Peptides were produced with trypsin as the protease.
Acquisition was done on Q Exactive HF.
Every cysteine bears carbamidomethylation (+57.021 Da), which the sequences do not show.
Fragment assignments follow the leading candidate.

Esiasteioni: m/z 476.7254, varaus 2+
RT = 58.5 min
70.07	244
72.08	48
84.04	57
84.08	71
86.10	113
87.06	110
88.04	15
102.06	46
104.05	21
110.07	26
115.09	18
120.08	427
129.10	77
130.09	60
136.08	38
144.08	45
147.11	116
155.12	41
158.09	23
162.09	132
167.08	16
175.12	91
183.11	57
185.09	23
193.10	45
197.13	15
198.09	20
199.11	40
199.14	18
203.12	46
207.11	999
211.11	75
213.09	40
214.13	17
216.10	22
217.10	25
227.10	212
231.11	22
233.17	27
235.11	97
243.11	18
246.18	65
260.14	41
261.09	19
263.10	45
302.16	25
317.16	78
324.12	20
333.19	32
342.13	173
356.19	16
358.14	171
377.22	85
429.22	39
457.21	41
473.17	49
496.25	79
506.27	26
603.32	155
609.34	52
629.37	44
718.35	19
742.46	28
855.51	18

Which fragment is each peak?
147.11 = y1, 246.18 = y2, 377.22 = y3, 506.27 = y4, 603.32 = y5, 302.16 = y5^2, 718.35 = y6, 235.11 = b2, 129.10 = y1-H2O, 130.09 = y1-NH3, 217.10 = b2-H2O, 207.11 = a2, 185.09 = DP-CO internal, 199.11 = PE-CO internal, 213.09 = DP internal, 227.10 = PE internal, 231.11 = MV internal, 261.09 = EM internal, 263.10 = FD internal, 324.12 = DPE-H2O internal, 342.13 = DPE internal, 358.14 = PEM internal, 457.21 = PEMV internal, 473.17 = DPEM internal, 70.07 = immonium P, 72.08 = immonium V, 84.04 = immonium E-H2O, 84.08 = immonium K-NH3, 88.04 = immonium D, 102.06 = immonium E, 104.05 = immonium M, 120.08 = immonium F

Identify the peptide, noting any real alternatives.
* SFDPEMVK: 0.99

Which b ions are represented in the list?
b2.

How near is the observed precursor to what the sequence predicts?
By calculation the m/z is 476.7259, which means an error of -1.0 ppm.